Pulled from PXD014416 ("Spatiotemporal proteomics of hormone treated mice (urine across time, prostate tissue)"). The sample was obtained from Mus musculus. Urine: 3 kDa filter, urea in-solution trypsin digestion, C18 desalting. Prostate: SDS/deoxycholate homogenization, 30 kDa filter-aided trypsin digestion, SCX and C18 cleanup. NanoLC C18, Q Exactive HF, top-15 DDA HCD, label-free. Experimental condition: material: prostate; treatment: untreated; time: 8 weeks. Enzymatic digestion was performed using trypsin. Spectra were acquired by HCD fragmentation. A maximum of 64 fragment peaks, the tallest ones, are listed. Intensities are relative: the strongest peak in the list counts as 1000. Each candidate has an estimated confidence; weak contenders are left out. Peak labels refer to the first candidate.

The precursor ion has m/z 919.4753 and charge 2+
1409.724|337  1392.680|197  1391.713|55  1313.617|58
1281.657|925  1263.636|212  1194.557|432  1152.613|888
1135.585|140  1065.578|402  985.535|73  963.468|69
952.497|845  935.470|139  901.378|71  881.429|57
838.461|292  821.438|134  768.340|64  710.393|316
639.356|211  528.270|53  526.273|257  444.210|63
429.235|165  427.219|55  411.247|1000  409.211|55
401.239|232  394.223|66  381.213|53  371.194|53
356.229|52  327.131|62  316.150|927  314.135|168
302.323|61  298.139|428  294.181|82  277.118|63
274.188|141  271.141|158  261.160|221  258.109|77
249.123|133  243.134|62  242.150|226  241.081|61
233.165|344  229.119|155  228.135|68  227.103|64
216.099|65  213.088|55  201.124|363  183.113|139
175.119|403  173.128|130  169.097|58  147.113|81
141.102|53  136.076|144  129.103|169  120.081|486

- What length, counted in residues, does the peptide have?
  16 residues in total.

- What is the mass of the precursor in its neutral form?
  Neutral mass = 2 × (m/z − 1.00728) = 1836.936 Da.

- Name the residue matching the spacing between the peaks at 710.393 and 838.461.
  Delta = 128.068; match: glutamine (Q) (residue mass 128.059).

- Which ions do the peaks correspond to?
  [(173.128, "a2"), (175.119, "y1"), (183.113, "b2-H2O"), (201.124, "b2"), (228.135, "internal-IN"), (229.119, "internal-DL"), (242.150, "internal-LQ"), (258.109, "internal-QE"), (274.188, "y2"), (298.139, "b3-H2O"), (316.150, "b3"), (371.194, "internal-LQE"), (394.223, "y3-NH3"), (401.239, "a4"), (411.247, "y3"), (429.235, "b4"), (444.210, "internal-SDLQ"), (526.273, "y4"), (639.356, "y5"), (710.393, "y6"), (838.461, "y7"), (935.470, "y8-NH3"), (952.497, "y8"), (1065.578, "y9"), (1135.585, "y10-NH3"), (1152.613, "y10"), (1263.636, "y11-H2O"), (1281.657, "y11"), (1391.713, "y12-H2O"), (1392.680, "y12-NH3"), (1409.724, "y12")]

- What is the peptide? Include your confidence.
  LSDLQESINQALDHVR
Est. probability: 99%

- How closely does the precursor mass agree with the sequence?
  Theory gives m/z 919.4738; the error is then +1.7 ppm.

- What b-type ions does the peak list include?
  b2, b3 and b4.

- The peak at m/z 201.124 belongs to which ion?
  The ion b2 gives the peak at m/z 201.124; it corresponds to the first 2 residues (LS), charge 1+.